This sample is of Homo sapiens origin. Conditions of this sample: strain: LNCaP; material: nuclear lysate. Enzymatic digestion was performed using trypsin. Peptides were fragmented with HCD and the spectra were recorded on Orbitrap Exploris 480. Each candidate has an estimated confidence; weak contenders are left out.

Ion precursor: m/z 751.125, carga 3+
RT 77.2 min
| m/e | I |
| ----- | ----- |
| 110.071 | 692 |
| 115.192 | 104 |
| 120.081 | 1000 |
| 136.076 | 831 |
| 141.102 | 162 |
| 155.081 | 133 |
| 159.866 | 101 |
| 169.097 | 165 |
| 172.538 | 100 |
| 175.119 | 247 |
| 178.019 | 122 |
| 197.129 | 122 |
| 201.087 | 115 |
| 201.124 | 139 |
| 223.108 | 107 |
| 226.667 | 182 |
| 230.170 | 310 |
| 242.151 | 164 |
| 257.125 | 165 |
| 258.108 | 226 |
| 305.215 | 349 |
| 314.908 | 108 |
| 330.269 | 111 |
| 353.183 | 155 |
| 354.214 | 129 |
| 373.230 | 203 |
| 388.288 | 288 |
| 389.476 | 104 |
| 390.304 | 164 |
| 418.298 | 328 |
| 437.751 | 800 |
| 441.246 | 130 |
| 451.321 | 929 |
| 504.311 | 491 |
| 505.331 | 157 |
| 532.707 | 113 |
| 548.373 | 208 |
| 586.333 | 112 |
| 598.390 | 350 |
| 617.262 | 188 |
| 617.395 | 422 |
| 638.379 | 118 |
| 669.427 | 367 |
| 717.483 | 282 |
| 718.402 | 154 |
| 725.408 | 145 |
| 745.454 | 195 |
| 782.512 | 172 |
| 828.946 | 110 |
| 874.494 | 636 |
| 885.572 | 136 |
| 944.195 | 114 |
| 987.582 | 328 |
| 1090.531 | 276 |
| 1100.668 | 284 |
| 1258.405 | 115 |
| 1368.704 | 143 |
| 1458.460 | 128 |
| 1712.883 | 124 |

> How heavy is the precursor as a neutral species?
2250.353 Da, found by subtracting 1.00728 from the m/z and multiplying the difference by 3.

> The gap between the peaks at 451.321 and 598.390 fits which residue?
The gap amounts to 147.069; the matching residue is phenylalanine (F) at residue mass 147.068.

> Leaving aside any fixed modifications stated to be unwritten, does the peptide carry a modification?
Yes. Reportable: a TMTpro tag on the N-terminus and a TMTpro tag on K14.

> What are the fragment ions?
451.321 [y1 +K[TMTpro]], 598.390 [y2 +F], 669.427 [y3 +A], 782.512 [y4 +I], 504.311 [b2 +[TMTpro]-AQ], 617.395 [b3 +L], 745.454 [b4 +Q], 874.494 [b5 +E], 987.582 [b6 +L], 1100.668 [b7 +L], 441.246 [internal QQIA], 120.081 [immonium F], 305.215 [intact tag]

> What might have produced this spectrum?
[TMTpro]-AQLQELLLQQIAFK[TMTpro] (prob. 99%)